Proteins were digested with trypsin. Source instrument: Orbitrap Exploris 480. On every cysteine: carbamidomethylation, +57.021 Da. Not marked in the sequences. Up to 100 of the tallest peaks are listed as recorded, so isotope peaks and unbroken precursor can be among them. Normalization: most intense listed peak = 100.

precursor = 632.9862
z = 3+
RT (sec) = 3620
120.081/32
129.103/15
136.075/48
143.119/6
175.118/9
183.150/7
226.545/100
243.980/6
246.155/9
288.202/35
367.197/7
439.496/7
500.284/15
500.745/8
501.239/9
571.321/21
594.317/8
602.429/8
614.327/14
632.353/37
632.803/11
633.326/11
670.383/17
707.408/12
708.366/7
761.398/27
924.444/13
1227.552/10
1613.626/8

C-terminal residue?
R = arginine.

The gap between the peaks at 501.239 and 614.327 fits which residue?
The peaks are 113.088 apart, matching leucine or isoleucine (L/I) with residue mass 113.084.

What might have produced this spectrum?
AGRTDLFYSTDVAPDIR
Confidence: 99%

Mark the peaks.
{"120.081": "imm(F)", "136.075": "imm(Y)", "175.118": "y1", "288.202": "y2", "500.284": "y4", "501.239": "b5", "571.321": "y5", "614.327": "b6", "670.383": "y6", "761.398": "b7", "924.444": "b8", "1227.552": "b11"}

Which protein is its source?
PSP1-domain-containing protein (DAEQUDRAFT_747629, A0A165L6Z4, Daedalea quercina), residues 511 to 527 (not unique: other genes encoding it, 1).

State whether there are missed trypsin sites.
Missed cleavage count: 1; located after R3.